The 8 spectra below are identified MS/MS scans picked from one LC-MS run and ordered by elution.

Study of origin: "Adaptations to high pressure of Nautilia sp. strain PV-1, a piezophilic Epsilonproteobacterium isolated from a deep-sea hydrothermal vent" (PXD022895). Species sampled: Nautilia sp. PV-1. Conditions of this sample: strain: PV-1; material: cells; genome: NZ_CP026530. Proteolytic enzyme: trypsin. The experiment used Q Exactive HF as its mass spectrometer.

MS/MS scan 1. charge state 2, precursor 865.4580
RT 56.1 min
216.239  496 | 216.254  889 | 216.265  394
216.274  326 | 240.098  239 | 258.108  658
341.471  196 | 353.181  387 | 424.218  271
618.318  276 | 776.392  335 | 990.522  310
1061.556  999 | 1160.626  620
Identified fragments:
| m/z | ion |
|---|---|
| 618.32 | y5 |
| 776.39 | y7 |
| 990.52 | y9 |
| 1061.56 | y10 |
| 1160.63 | y11 |
| 258.11 | b2 |
| 240.10 | b2-H2O |
| 353.18 | b3-H2O |
| 424.22 | b4-H2O |
Matches:
- EQIAQVATISANNDKK 90%
Modified residues: none
Elemental formula: C72H124N22O27
Calculated mass: 1728.9006 Da

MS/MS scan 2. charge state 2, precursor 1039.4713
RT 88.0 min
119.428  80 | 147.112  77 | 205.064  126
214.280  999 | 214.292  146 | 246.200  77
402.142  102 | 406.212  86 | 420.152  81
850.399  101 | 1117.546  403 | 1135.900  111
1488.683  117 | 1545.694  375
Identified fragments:
| m/z | ion |
|---|---|
| 147.11 | y1 |
| 850.40 | y7 |
| 1117.55 | y10 |
| 1488.68 | y13 |
| 1545.69 | y14 |
| 205.06 | b2 |
| 420.15 | b4 |
| 402.14 | b4-H2O |
Matches:
- GM[+15.9949]NTIGPNC[+57.0215]PGIITAEEC[+57.0215]K 90%
Modified residues: oxidation on M2, carbamidomethylation on C9 and carbamidomethylation on C18
Elemental formula: C84H140N24O31S3
Calculated mass: 2076.9278 Da

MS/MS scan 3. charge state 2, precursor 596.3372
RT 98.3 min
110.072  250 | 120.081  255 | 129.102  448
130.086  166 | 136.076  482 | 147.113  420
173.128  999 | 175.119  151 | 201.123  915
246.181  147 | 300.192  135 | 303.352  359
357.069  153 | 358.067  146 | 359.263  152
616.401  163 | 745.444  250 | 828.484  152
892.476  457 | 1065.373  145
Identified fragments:
| m/z | ion |
|---|---|
| 147.11 | y1 |
| 246.18 | y2 |
| 359.26 | y3 |
| 616.40 | y6 |
| 745.44 | y7 |
| 892.48 | y8 |
| 201.12 | b2 |
| 300.19 | b3 |
| 129.10 | y1-H2O |
| 130.09 | y1-NH3 |
| 828.48 | y8-CH4SO |
| 173.13 | a2 |
Matches:
- SLVM[+15.9949]EGSILVK 99%
Modified residues: oxidation on M4
Elemental formula: C52H94N12O17S
Calculated mass: 1190.6581 Da

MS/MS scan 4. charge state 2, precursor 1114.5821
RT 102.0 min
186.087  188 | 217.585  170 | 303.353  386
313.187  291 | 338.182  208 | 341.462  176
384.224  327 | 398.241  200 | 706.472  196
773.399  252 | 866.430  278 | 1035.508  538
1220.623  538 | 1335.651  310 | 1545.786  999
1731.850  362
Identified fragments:
| m/z | ion |
|---|---|
| 338.18 | y2 |
| 1035.51 | y9 |
| 1220.62 | y11 |
| 1335.65 | y12 |
| 1545.79 | y14 |
| 773.40 | y14++ |
| 1731.85 | y16 |
| 866.43 | y16++ |
| 313.19 | b3 |
| 384.22 | b4 |
| 186.09 | internal-NA |
| 398.24 | internal-VNAL |
Matches:
- VVNALGEPIDGKGPIEATEYR 90%
Modified residues: none
Elemental formula: C98H158N26O33
Calculated mass: 2227.1485 Da

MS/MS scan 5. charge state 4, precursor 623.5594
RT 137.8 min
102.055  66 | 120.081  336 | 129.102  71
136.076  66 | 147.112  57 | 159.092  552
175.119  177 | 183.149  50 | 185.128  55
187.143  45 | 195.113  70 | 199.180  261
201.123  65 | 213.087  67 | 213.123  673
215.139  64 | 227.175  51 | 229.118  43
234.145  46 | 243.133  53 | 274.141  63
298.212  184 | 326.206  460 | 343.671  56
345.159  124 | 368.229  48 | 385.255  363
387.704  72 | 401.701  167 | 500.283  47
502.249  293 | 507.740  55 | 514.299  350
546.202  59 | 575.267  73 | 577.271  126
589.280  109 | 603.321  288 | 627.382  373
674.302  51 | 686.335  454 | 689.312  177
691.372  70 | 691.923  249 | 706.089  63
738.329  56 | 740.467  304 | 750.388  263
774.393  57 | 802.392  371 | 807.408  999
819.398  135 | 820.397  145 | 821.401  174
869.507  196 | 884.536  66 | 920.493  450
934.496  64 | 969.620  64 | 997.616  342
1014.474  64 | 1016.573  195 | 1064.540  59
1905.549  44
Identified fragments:
| m/z | ion |
|---|---|
| 175.12 | y1 |
| 385.26 | y3 |
| 514.30 | y4 |
| 627.38 | y5 |
| 740.47 | y6 |
| 869.51 | y7 |
| 1016.57 | y8 |
| 575.27 | b5 |
| 689.31 | b7 |
| 345.16 | b7++ |
| 802.39 | b8 |
| 401.70 | b8++ |
| 1014.47 | b10 |
| 507.74 | b10++ |
| 674.30 | b12++ |
| 738.33 | b13++ |
| 368.23 | y3-NH3 |
| 500.28 | y8-NH3++ |
| 546.20 | internal-PDWM[+15.9949] |
| 102.06 | E immonium |
| 120.08 | F immonium |
| 159.09 | W immonium |
Matches:
- SHHNVGGLPDWM[+15.9949]QFELIEPLR 99%
Modified residues: oxidation on M12
Elemental formula: C112H167N31O32S
Calculated mass: 2490.2114 Da
Likely also present: VGLFRPITLWPSPEEK (3+, m/z 623.68): y1 147.11, y4 502.25, y5 589.28, y6 686.34, b8 884.54, b9 997.62

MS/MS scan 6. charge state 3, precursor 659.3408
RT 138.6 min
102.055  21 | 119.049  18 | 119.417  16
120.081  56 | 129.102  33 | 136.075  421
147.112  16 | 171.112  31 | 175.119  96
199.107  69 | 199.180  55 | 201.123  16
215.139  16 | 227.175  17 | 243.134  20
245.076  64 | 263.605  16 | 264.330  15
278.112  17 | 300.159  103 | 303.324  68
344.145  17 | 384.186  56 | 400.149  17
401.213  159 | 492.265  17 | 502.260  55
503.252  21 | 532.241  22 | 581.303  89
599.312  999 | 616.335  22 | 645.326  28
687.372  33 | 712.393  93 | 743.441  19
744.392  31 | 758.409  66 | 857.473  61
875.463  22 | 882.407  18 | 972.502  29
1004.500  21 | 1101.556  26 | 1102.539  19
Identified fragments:
| m/z | ion |
|---|---|
| 175.12 | y1 |
| 401.21 | y3 |
| 502.26 | y4 |
| 599.31 | y5 |
| 300.16 | y5++ |
| 712.39 | y6 |
| 875.46 | y7 |
| 1004.50 | y8 |
| 645.33 | y11++ |
| 227.18 | b2 |
| 616.34 | b5 |
| 687.37 | b6 |
| 758.41 | b7 |
| 857.47 | b8 |
| 972.50 | b9 |
| 1101.56 | b10 |
| 384.19 | y3-NH3 |
| 581.30 | y5-H2O |
| 199.18 | a2 |
| 171.11 | internal-AV |
| 199.11 | internal-PT |
| 215.14 | internal-LE-CO |
| 243.13 | internal-LE |
| 245.08 | internal-DE |
| 344.15 | internal-VDE |
| 503.25 | internal-LELM[+15.9949] |
| 102.06 | E immonium |
| 136.08 | Y immonium |
Matches:
- ILELM[+15.9949]AAVDEYIPTPER 99%
Modified residues: oxidation on M5
Elemental formula: C88H142N20O29S
Calculated mass: 1974.9972 Da

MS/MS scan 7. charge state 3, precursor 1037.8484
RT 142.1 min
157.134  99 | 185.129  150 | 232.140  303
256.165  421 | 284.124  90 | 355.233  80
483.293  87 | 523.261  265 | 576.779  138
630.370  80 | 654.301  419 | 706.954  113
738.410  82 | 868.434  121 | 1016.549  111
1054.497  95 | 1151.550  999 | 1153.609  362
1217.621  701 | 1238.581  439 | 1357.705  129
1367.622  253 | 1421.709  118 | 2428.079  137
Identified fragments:
| m/z | ion |
|---|---|
| 232.14 | y2 |
| 523.26 | y4 |
| 654.30 | y5 |
| 868.43 | y7 |
| 1054.50 | y9 |
| 1151.55 | y10 |
| 1238.58 | y11 |
| 1367.62 | y12 |
| 185.13 | b2 |
| 256.17 | b3 |
| 355.23 | b4 |
| 483.29 | b6 |
| 1016.55 | b11 |
| 738.41 | b9-H2O |
| 157.13 | a2 |
| 284.12 | internal-PGE |
Matches:
- ALAVGASSVM[+15.9949]IGSLLAGTEESPGETIMYQGR 90%
Modified residues: oxidation on M10
Elemental formula: C132H219N35O47S2
Calculated mass: 3110.5264 Da

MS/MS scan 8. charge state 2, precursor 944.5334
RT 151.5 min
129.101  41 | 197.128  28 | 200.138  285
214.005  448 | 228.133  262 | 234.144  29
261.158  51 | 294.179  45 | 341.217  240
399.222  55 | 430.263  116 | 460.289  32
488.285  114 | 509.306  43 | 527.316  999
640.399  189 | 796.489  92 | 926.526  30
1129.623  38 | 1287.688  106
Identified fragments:
| m/z | ion |
|---|---|
| 234.14 | y2 |
| 430.26 | y4 |
| 527.32 | y5 |
| 640.40 | y6 |
| 796.49 | y8 |
| 1129.62 | y11 |
| 1287.69 | y13 |
| 228.13 | b2 |
| 341.22 | b3 |
| 488.29 | b4 |
| 129.10 | y1-H2O |
| 509.31 | y5-H2O |
| 926.53 | y9-NH3 |
| 200.14 | a2 |
| 460.29 | a4 |
| 197.13 | internal-PV |
| 261.16 | internal-IF |
| 294.18 | internal-PPV |
Matches:
- NIIFLSADAFGVLPPVSK 99%
Modified residues: none
Elemental formula: C90H142N20O24
Calculated mass: 1887.0506 Da